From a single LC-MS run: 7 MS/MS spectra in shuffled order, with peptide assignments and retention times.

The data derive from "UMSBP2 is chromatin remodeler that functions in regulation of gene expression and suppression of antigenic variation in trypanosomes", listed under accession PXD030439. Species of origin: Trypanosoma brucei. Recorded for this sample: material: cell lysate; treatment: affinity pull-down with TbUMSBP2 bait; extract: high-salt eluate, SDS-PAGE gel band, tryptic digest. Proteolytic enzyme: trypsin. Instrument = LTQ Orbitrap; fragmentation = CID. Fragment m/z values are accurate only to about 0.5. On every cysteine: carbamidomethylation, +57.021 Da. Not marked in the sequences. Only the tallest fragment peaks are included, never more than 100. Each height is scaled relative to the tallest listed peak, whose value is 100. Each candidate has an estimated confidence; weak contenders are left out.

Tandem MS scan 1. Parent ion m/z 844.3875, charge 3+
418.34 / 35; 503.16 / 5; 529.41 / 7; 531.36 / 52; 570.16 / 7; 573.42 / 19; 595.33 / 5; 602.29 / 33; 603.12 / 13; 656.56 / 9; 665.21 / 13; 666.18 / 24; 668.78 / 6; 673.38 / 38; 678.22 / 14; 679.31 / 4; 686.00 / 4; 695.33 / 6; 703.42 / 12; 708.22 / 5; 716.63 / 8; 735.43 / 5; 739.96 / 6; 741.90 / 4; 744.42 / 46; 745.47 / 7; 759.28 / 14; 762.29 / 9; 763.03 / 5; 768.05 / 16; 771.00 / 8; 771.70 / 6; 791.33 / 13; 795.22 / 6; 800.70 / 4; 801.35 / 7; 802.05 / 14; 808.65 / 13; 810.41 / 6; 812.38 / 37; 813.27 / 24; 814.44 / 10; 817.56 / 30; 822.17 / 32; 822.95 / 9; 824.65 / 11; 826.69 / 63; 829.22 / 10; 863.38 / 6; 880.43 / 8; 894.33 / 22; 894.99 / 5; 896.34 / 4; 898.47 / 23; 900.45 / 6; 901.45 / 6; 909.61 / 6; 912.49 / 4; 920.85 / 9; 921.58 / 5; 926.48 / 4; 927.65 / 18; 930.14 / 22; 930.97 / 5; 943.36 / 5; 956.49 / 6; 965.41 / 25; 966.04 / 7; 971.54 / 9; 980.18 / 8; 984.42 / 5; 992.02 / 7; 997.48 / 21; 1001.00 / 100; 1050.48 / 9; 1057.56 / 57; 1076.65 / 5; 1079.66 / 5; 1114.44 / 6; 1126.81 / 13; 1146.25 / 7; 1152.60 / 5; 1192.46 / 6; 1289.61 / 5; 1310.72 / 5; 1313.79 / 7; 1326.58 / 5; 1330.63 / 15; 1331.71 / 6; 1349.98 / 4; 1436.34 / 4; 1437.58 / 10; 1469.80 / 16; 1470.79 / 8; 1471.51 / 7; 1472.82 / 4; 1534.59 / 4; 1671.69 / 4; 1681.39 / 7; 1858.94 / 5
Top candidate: SNSELFGYVETDECGVAAALNER
Match confidence: firm, 99%
Assigned peaks: 418.34 y3+, 531.36 y4+, 595.33 y11++, 602.29 y5+, 603.12 y5+ 13C, 673.38 y6+, 678.22 b6+, 679.31 b6+ 13C, 703.42 y13++, 735.43 b7+, 744.42 y7+, 745.47 y7+ 13C, 768.05 y14++, 808.65 y15-H2O++, 817.56 y15++, 880.43 b8-H2O+, 894.33 b16++, 898.47 b8+, 900.45 y9+, 927.65 y17++, 930.14 b17++, 956.49 b18-H2O++, 965.41 b18++, 997.48 b9+, 1001.00 y18++ or b19++, 1057.56 y19++ or b20++, 1671.69 b15-NH3+, 1858.94 b17+
Elution time: 39.1 minutes

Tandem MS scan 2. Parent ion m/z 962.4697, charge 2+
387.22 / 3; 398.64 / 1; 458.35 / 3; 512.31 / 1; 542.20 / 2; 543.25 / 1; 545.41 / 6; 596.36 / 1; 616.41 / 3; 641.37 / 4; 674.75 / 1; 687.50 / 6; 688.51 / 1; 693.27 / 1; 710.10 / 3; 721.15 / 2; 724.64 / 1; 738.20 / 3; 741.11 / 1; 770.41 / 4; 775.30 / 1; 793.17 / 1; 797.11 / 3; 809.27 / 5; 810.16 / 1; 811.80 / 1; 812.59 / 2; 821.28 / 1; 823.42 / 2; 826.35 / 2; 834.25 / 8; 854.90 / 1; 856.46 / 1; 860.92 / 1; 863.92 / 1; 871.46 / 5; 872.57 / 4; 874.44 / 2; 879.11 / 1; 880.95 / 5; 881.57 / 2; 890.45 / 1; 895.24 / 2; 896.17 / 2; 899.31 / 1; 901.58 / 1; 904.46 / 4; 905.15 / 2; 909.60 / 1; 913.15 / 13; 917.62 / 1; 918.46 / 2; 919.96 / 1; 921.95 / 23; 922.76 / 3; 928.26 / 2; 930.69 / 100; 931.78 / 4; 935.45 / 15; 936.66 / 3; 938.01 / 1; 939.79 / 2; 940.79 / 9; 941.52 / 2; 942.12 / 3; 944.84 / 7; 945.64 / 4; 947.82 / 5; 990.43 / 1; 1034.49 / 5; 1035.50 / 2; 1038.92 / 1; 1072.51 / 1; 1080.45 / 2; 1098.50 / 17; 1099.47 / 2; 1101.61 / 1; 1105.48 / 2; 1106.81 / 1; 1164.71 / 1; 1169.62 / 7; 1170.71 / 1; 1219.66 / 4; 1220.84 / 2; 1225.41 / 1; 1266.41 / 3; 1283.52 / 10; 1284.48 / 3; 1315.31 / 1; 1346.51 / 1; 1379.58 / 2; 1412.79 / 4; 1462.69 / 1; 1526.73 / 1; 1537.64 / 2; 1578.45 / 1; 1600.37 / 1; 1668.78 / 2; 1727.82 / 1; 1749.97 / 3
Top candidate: VPSNNENAYTM[Oxidation]AASAVLR
Match confidence: firm, 99%
Assigned peaks: 387.22 y3+, 458.35 y4+, 545.41 y5+, 616.41 y6+, 641.37 b6+, 687.50 y7+, 688.51 y7+ 13C, 738.20 b7-NH3+, 809.27 b8-NH3+, 810.16 b8-NH3+ 13C, 834.25 y8+, 913.15 y17++, 935.45 y9+, 1098.50 y10+, 1099.47 y10+ 13C, 1169.62 y11+, 1170.71 y11+ 13C, 1219.66 b11-H2O+, 1220.84 b11-H2O+ 13C, 1283.52 y12+, 1284.48 y12+ 13C, 1412.79 y13+, 1537.64 b15+, 1749.97 b17+
Elution time: 31.1 minutes

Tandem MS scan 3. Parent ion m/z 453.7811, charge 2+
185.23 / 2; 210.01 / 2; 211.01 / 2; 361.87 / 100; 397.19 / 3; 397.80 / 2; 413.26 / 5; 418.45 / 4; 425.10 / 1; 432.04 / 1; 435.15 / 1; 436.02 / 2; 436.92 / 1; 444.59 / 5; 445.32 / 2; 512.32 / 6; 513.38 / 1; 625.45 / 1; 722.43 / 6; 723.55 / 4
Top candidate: LAPLVTHR
Match confidence: firm, 99%
Assigned peaks: 361.87 y6++, 397.19 y7++, 413.26 y3+, 512.32 y4+, 513.38 y4+ 13C, 722.43 y6+, 723.55 y6+ 13C
Elution time: 19.8 minutes

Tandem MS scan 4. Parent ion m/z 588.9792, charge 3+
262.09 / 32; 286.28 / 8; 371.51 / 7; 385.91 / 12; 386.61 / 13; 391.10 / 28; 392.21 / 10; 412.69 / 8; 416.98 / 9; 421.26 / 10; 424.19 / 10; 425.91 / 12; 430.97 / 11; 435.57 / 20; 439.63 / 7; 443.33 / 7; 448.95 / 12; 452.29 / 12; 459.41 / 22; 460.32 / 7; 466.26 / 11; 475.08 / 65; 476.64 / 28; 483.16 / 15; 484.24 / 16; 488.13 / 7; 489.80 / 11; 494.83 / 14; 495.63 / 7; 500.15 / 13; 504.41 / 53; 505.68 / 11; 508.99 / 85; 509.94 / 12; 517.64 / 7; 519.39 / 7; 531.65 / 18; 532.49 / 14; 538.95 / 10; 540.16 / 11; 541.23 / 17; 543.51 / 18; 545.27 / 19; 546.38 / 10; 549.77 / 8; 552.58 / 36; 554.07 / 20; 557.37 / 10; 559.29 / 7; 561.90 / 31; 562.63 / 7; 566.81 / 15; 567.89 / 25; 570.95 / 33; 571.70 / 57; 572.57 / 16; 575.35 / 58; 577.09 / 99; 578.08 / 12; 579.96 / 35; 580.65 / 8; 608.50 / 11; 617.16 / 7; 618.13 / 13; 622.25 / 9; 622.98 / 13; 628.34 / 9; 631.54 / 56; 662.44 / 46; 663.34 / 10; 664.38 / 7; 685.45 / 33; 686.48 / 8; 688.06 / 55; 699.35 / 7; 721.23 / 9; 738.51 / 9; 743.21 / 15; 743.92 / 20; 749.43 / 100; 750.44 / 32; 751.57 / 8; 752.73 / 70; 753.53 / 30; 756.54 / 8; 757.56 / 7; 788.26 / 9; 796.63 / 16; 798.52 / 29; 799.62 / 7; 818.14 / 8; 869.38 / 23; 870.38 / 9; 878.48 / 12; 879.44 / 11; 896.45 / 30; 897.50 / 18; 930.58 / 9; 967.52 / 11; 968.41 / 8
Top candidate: KKEEAVLAM[Oxidation]SSALESR
Match confidence: firm, 99%
Assigned peaks: 262.09 y2+, 435.57 b8++, 448.95 y8++, 484.24 y9++, 504.41 y4+, 508.99 b9++, 552.58 b10++, 557.37 y5-H2O+, 575.35 y5+, 631.54 b12++, 662.44 y6+, 663.34 y6+ 13C, 685.45 b6+, 686.48 b6+ 13C, 688.06 b13++, 749.43 y7+, 750.44 y7+ 13C, 752.73 b14++, 798.52 b7+, 799.62 b7+ 13C, 896.45 y8+, 897.50 y8+ 13C, 967.52 y9+, 968.41 y9+ 13C
Elution time: 21.9 minutes

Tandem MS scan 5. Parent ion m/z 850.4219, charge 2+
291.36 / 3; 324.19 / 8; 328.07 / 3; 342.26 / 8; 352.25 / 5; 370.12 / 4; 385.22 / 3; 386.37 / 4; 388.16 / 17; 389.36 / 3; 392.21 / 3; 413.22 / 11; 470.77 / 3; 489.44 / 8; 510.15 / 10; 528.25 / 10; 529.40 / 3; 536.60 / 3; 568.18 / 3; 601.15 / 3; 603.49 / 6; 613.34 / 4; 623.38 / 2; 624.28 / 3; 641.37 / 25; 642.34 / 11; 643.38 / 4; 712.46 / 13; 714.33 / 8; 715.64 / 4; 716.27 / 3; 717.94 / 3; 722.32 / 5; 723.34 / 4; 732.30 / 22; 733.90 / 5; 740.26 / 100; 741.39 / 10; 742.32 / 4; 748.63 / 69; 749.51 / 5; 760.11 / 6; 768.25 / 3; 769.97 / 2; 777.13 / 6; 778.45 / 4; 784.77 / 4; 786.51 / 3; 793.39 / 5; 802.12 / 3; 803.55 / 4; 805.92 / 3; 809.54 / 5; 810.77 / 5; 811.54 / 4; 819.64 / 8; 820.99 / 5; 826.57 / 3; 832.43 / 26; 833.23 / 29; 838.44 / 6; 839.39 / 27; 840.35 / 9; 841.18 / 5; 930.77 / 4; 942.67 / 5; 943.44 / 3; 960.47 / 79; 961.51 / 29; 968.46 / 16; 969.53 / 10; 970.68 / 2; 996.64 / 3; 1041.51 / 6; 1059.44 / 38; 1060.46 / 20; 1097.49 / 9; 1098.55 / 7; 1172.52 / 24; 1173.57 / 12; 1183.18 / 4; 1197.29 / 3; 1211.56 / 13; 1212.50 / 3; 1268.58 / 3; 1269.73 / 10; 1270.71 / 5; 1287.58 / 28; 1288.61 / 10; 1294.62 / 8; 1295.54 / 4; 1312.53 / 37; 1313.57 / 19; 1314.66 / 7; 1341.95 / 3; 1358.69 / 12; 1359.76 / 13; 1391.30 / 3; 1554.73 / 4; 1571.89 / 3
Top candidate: FGHADLVVEENTPSGK
Match confidence: firm, 99%
Assigned peaks: 324.19 b3-H2O+, 342.26 b3+, 370.12 y4-H2O+, 385.22 a4+, 388.16 y4+, 389.36 y4+ 13C, 413.22 b4+, 510.15 b5-H2O+, 528.25 b5+, 529.40 b5+ 13C, 613.34 a6+, 623.38 b6-H2O+, 641.37 b6+, 642.34 b6+ 13C, 714.33 y7-H2O+, 722.32 b7-H2O+, 732.30 y7+, 740.26 b7+, 741.39 b7+ 13C, 748.63 y14++, 839.39 b8+, 840.35 b8+ 13C, 960.47 y9+, 961.51 y9+ 13C, 968.46 b9+, 969.53 b9+ 13C, 1041.51 y10-H2O+, 1059.44 y10+, 1060.46 y10+ 13C, 1097.49 b10+, 1098.55 b10+ 13C, 1172.52 y11+, 1173.57 y11+ 13C, 1211.56 b11+, 1212.50 b11+ 13C, 1287.58 y12+, 1288.61 y12+ 13C, 1294.62 b12-H2O+, 1312.53 b12+, 1313.57 b12+ 13C, 1358.69 y13+
Elution time: 24.6 minutes

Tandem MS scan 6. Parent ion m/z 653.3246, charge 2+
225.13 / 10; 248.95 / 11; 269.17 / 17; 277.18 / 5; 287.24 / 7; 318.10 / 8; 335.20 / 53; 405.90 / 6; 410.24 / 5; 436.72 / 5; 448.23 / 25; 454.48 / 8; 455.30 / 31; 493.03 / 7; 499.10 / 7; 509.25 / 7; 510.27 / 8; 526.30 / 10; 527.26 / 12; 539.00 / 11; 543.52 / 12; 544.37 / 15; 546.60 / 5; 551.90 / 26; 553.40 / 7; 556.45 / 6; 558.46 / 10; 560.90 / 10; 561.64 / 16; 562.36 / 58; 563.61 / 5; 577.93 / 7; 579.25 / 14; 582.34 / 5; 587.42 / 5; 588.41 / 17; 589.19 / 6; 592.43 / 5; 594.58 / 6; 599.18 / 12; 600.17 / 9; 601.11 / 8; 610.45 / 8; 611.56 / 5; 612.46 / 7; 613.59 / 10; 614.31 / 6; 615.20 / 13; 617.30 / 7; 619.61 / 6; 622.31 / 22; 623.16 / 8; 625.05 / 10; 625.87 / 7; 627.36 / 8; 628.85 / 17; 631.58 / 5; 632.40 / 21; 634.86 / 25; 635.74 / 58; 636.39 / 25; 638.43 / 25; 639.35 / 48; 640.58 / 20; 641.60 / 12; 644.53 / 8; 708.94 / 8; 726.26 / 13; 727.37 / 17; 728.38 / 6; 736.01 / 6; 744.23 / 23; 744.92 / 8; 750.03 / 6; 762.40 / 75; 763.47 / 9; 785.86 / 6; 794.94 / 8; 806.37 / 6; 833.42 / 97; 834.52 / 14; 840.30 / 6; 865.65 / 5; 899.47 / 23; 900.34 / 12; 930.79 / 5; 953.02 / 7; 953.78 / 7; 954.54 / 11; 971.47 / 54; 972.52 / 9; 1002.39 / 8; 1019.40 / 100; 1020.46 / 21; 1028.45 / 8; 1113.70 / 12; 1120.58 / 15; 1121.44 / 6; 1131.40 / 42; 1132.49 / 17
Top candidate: NATWAISNLCR
Match confidence: firm, 99%
Assigned peaks: 269.17 b3-H2O+, 287.24 b3+, 318.10 y2-NH3+, 335.20 y2+, 448.23 y3+, 455.30 b4-H2O+, 510.27 y8++, 526.30 b5-H2O+, 527.26 b5-NH3+, 544.37 b5+ or y4-H2O+, 560.90 y9++, 562.36 y4+, 639.35 b6-H2O+, 726.26 b7-H2O+, 727.37 b7-NH3+, 728.38 b7-NH3+ 13C, 744.23 b7+, 762.40 y6+, 763.47 y6+ 13C, 833.42 y7+, 834.52 y7+ 13C, 840.30 b8-H2O+, 954.54 b9-NH3+, 971.47 b9+, 972.52 b9+ 13C, 1002.39 y8-NH3+, 1019.40 y8+, 1020.46 y8+ 13C, 1120.58 y9+, 1121.44 y9+ 13C, 1131.40 b10+, 1132.49 b10+ 13C
Elution time: 31.2 minutes

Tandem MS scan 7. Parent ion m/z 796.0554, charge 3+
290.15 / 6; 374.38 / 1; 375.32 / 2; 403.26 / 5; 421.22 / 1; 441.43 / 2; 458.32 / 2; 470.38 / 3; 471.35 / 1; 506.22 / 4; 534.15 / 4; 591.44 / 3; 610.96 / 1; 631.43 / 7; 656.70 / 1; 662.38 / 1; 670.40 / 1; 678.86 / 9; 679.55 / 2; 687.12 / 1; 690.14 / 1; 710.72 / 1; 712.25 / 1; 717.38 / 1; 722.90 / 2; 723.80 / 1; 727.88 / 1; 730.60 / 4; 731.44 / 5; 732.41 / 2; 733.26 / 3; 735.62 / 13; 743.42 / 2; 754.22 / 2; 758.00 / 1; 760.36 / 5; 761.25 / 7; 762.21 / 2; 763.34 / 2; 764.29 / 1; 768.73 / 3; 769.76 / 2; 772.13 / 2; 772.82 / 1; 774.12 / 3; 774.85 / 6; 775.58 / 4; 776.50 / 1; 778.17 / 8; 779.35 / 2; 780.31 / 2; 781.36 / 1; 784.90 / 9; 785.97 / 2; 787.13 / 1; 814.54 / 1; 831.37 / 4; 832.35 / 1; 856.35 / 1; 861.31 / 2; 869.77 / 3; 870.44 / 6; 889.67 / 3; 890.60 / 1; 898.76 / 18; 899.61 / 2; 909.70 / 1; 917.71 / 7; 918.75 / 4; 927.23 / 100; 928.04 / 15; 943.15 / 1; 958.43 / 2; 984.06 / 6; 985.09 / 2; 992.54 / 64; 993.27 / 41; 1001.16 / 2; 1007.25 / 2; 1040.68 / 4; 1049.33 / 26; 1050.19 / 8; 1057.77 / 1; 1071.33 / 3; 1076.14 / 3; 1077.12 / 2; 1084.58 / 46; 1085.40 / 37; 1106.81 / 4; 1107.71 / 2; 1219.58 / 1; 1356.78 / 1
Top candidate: AM[Oxidation]ALMGGIGVIHNNCTVEQQAR
Match confidence: firm, 99%
Assigned peaks: 290.15 b3+, 403.26 b4+, 534.15 b5+, 591.44 b6+, 631.43 y5+, 678.86 y11++, 730.60 y6+, 735.62 y12++, 743.42 b8-H2O+, 761.25 b8+, 762.21 b8+ 13C, 778.17 b15++, 784.90 y13++, 831.37 y7+, 832.35 y7+ 13C, 898.76 y16++, 917.71 b10+, 918.75 b10+ 13C, 927.23 y17++, 992.54 y18++, 1049.33 y19++, 1071.33 b20++, 1084.58 y20++, 1106.81 b21++
Elution time: 29.1 minutes